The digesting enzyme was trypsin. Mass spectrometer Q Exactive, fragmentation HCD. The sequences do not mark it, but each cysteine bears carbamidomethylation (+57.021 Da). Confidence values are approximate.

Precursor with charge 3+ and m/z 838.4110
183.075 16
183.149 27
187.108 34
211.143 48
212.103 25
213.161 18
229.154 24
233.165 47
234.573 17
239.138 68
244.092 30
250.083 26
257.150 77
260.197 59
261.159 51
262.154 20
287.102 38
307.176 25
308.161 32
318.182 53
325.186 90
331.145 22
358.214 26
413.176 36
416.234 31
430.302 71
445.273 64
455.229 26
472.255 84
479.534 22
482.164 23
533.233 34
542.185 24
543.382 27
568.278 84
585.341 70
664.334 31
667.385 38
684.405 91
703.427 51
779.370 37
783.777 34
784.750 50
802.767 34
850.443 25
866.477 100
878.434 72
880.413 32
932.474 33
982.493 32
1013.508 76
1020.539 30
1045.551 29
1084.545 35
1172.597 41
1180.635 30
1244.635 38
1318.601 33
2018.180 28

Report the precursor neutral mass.
Subtract 1.00728 from the m/z and multiply the result by 3: 2512.211 Da.

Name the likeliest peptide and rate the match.
NPLFIVWNEDNSAM[Oxidation]YCLGILK
Reliability: firm

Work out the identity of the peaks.
- 260.197: y2
- 430.302: y4
- 543.382: y5
- 703.427: y6
- 866.477: y7
- 1013.508: y8
- 1084.545: y9
- 212.103: b2
- 325.186: b3
- 472.255: b4
- 585.341: b5
- 684.405: b6
- 307.176: b3-18
- 308.161: b3-17
- 455.229: b4-17
- 667.385: b6-17
- 331.145: int CLG
- 358.214: int PLF